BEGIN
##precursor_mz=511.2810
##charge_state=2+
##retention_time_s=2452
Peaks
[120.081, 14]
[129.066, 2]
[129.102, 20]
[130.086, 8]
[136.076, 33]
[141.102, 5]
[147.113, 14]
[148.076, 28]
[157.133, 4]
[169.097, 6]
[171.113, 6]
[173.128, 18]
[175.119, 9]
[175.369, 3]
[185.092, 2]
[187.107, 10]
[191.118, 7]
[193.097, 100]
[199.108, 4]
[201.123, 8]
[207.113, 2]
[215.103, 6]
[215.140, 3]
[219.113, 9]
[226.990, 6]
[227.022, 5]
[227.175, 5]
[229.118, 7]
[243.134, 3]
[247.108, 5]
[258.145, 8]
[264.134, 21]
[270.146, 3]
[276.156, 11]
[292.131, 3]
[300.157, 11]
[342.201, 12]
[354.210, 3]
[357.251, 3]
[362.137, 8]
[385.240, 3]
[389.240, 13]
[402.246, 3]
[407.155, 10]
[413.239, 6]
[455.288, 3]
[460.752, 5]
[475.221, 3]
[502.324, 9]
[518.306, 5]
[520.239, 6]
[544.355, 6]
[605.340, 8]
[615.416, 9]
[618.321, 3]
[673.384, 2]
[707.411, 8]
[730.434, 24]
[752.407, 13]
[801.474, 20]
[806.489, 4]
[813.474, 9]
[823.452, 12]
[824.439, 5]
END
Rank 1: (+57.02)-YADLLLEK
Est. probability: 0.90
Elemental formula: C47H76N10O15 | Calculated mass: 1020.5492 Da | Matched intensity: 59% | Backbone bonds with an ion: 7 of 7 | From protein: Cell division cycle 5-like protein (CDC5L, Q99459) | Species: Homo sapiens | Observed mass: 1020.547 Da | Residues the ladder does not order: none
Peak assignments: {"a_1": 193.10, "imm(Y)": 136.08, "y_6": 730.43, "a_2": 264.13, "y_1-H2O": 129.10, "y_7": 801.47, "y_1": 147.11, "y_3": 389.24, "internal DLL": 342.20, "y_2": 276.16, "internal ADL": 300.16, "b_3": 407.16, "y_4": 502.32, "y_5": 615.42, "internal DL-CO": 201.12, "y_1-NH3": 130.09, "y_2-H2O": 258.15, "internal DL": 229.12, "internal ADLL": 413.24, "b_4": 520.24, "internal LL": 227.18, "internal DLLL": 455.29, "b_2": 292.13, "internal LE": 243.13, "internal LE-CO": 215.14}

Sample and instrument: Sampled organism(s): Homo sapiens. The enzyme used for digestion was trypsin. Which instrument and fragmentation? Orbitrap Exploris 480 and HCD.